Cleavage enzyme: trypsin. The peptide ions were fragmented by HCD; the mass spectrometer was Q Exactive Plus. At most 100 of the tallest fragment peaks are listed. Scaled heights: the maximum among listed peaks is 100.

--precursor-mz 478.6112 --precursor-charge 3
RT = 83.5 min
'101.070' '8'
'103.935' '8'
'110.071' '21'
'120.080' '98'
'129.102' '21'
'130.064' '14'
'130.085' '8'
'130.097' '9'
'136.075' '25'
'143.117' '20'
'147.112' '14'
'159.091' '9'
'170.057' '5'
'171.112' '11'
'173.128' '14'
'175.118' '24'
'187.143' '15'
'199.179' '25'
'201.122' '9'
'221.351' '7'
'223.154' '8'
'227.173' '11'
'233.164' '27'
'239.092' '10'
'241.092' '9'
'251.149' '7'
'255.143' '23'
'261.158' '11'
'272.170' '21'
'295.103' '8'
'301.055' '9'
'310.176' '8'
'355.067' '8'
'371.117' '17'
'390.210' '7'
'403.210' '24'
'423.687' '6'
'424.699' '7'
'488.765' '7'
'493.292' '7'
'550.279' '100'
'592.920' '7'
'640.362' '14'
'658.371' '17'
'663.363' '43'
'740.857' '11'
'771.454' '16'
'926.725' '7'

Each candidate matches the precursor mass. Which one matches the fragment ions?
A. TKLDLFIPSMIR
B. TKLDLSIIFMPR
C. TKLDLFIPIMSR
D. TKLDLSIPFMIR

B.

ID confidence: near certain
Assignments: 120.08 = F immonium; 173.13 = LS-CO internal; 175.12 = y1; 199.18 = II-CO internal; 201.12 = LS internal; 227.17 = II internal; 233.16 = IF-CO internal; 255.14 = y2-NH3; 261.16 = IF internal; 272.17 = y2; 403.21 = y3; 550.28 = y4; 640.36 = b6-H2O; 658.37 = b6; 663.36 = y5; 771.45 = b7